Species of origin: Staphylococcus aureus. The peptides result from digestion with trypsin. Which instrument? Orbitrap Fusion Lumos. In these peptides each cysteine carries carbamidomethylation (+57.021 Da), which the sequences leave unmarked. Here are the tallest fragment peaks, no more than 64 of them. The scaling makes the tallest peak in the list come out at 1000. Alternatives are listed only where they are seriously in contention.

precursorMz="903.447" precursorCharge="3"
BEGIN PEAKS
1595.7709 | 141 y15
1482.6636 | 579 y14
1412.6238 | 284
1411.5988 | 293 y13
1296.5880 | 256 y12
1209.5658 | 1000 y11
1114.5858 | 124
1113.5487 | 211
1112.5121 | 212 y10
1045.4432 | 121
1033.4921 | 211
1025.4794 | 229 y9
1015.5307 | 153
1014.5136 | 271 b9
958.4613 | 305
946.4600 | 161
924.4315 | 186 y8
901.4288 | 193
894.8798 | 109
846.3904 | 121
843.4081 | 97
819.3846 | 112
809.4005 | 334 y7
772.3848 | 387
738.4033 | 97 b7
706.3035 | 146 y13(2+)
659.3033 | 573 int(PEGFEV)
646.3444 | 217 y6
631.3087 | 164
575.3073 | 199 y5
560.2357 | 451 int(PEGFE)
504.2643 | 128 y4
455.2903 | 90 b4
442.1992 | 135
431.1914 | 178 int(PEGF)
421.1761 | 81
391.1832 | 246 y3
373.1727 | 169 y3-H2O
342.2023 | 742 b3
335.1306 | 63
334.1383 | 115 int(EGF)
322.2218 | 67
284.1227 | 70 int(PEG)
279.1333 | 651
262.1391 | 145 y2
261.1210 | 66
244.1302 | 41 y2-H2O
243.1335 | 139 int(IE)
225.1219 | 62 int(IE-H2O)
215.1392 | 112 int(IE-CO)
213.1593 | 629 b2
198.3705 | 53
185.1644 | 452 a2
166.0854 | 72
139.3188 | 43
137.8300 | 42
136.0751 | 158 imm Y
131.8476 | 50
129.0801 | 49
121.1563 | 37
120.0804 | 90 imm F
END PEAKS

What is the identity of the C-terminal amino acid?
Lysine (K)

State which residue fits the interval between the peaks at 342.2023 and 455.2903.
That is a gap of 113.0880, so it matches leucine or isoleucine (L/I) (residue mass 113.0841).

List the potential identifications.
VIEIPEGFEVIADSPSTDYAAIEDK
Est. probability: 99%

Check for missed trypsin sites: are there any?
None present.

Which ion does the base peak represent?
The m/z 1209.5658 peak is y11, meaning the last 11 residues (PSTDYAAIEDK), charge 1+.